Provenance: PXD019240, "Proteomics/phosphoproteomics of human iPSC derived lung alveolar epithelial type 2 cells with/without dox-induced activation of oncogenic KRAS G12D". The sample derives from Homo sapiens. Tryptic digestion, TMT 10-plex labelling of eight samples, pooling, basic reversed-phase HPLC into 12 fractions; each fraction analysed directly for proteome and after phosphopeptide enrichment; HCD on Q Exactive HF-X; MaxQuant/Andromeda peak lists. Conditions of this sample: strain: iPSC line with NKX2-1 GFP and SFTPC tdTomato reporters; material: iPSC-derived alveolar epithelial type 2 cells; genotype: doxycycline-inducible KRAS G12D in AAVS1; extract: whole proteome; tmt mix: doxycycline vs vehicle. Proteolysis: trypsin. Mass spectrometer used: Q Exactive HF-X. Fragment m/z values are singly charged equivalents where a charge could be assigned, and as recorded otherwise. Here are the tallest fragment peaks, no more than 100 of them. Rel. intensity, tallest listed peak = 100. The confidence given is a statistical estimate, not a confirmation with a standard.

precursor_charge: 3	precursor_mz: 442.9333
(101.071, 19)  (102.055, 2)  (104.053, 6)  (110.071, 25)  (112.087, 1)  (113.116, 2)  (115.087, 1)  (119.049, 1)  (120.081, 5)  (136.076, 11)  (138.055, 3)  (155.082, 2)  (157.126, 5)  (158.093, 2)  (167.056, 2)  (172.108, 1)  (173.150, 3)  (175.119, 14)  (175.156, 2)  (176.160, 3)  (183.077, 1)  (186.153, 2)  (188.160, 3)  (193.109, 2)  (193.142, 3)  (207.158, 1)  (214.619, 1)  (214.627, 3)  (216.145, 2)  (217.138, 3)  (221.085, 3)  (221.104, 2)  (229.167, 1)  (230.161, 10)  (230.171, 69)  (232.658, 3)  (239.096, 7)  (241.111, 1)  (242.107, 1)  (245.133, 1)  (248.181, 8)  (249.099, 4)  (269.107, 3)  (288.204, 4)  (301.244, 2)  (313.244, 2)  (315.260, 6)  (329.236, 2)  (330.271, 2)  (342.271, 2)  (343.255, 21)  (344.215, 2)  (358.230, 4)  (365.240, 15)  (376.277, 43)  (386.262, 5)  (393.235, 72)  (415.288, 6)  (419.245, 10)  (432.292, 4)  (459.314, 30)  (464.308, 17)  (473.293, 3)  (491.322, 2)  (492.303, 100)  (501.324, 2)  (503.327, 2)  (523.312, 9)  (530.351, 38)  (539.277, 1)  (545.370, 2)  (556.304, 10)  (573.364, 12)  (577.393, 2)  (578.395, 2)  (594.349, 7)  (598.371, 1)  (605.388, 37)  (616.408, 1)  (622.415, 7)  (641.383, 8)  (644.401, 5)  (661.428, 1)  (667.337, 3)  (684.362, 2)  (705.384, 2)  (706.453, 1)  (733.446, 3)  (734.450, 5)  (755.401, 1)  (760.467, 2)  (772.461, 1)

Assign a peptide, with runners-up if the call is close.
1. (tmt)-YVLQAM(ox)K(tmt) (confidence 99%)

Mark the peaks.
y1 +K(tmt): 376.277
y2 +M(ox): 523.312
y3 +A: 594.349
b1 +(tmt)-Y: 393.235
b2 +V: 492.303
b3 +L: 605.388
b4 +Q: 733.446
y2-CH4SO: 459.314
y3-CH4SO: 530.351
y4-NH3: 705.384
a1: 365.240
a2: 464.308
a3: 577.393
imm(Q): 101.071
imm(M): 104.053
imm(Y): 136.076
cleaved tag: 230.171